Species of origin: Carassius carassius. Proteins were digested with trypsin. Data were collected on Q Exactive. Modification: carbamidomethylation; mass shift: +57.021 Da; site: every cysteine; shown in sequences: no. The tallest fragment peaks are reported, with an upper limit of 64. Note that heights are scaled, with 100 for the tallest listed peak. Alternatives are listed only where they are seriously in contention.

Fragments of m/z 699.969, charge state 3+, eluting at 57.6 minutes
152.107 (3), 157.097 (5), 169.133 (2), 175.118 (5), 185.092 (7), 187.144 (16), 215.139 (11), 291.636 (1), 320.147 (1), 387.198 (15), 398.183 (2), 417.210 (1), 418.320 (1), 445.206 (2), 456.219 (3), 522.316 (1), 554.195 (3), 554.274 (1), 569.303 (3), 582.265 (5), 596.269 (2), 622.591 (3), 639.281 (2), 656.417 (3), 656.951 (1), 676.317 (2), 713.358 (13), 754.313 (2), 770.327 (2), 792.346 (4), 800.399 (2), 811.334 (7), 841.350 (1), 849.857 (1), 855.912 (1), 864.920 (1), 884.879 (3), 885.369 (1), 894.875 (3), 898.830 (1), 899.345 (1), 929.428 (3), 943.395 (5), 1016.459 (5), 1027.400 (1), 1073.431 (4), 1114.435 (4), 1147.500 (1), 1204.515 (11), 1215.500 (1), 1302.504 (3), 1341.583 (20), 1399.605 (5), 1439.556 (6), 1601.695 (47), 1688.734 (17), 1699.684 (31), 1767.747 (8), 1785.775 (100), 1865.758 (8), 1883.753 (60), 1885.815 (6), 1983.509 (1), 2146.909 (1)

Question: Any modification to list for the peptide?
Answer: Yes. To report: phosphorylation on S16.

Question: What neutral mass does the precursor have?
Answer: In daltons, 2096.885, from (m/z − 1.00728) × 3.

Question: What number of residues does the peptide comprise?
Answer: Peptide length = 19 residues.

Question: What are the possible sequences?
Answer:
1. LTPSPYHGMSSEGSLS[Phospho]PDR [99%]

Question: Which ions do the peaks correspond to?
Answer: internal-PS-CO (157.097), y1 (175.118), internal-PS (185.092), a2 (187.144), b2 (215.139), y3 (387.198), internal-PYH (398.183), internal-PSPY (445.206), y4-H3PO4 (456.219), y4 (554.195), y5-H3PO4 (569.303), internal-PSPYH (582.265), y7-H3PO4 (713.358), y6 (754.313), y7 (811.334), y9-H3PO4 (929.428), y10-H3PO4 (1016.459), y9 (1027.400), y10 (1114.435), y11-H3PO4 (1147.500), y12-H3PO4 (1204.515), y12 (1302.504), y13-H3PO4 (1341.583), y13 (1439.556), y15-H3PO4 (1601.695), y16-H3PO4 (1688.734), y15 (1699.684), y17-H3PO4 (1785.775), y17-H2O (1865.758), y17 (1883.753)

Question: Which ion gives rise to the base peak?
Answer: The ion at m/z 1785.775 is y17-H3PO4, corresponding to the last 17 residues (PSPYHGMSSEGSLSPDR), charge 1+ after loss of phosphoric acid.

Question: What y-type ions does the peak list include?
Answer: y1, y3, y4, y6, y7, y9, y10, y12, y13, y15 and y17.